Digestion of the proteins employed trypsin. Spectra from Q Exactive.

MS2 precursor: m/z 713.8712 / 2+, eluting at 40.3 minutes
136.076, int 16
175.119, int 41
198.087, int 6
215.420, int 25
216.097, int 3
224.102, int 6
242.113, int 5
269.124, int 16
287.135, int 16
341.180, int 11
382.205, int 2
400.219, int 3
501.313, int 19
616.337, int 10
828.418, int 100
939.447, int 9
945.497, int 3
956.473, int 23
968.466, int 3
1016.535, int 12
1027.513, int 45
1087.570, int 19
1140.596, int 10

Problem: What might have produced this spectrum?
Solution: GGTALAQPDDAGVVR (confidence 0.99)

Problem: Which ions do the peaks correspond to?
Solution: 175.119 = y1, 198.087 = b3-H2O, 216.097 = b3, 269.124 = b4-H2O, 287.135 = b4, 382.205 = b5-H2O, 400.219 = b5, 501.313 = y5, 616.337 = y6, 828.418 = y8, 939.447 = y9-NH3, 956.473 = y9, 1027.513 = y10, 1140.596 = y11

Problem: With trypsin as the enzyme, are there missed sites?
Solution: The peptide contains none.